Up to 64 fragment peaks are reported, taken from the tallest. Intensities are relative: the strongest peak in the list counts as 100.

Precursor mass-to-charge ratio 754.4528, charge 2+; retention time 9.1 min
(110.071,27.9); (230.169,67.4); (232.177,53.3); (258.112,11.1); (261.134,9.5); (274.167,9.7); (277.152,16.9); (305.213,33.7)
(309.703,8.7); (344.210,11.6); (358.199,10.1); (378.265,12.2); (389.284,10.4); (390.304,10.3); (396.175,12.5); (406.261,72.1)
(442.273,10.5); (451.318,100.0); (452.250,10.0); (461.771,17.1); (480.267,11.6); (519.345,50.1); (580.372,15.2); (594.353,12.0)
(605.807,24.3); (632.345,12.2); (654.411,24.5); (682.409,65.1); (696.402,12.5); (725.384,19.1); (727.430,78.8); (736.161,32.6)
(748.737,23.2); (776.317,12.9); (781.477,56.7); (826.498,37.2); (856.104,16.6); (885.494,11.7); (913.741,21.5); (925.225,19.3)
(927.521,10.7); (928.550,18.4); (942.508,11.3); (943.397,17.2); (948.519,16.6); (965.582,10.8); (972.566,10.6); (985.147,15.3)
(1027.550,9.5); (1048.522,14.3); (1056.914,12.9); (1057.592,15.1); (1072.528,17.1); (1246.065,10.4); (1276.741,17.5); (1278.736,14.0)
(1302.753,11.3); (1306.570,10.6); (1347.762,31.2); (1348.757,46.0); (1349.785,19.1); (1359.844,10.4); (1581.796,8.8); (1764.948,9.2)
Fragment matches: {"451.32": "y1", "727.43": "y3", "826.50": "y4", "406.26": "b1", "519.35": "b2", "682.41": "b3", "781.48": "b4", "928.55": "b5", "1057.59": "b6", "378.27": "a1", "654.41": "a3", "305.21": "whole tag"}
First choice: (tmtpro)-TLYVFEK(tmtpro)
How sure: very strong, 99%
Modifications: a TMTpro tag on the N-terminus and a TMTpro tag on K7; Elemental formula: C60[13C]14H116N10[15N]4O18; Theoretical neutral mass: 1506.8943 Da; Bond coverage: 6 of 6; Protein: Myelin protein P0 (MPZ, P25189); Protein's organism: Homo sapiens; Neutral mass: 1506.891 Da; Order not fixed by the main ion series: none

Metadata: This one is from Homo sapiens. Sample conditions: run type: fraction series; material: spinal cord tissue; extract: high-pH reversed-phase peptide fraction; fraction: 05. Proteins were proteolysed with trypsin. Mass spectrometer Orbitrap Astral, fragmentation HCD.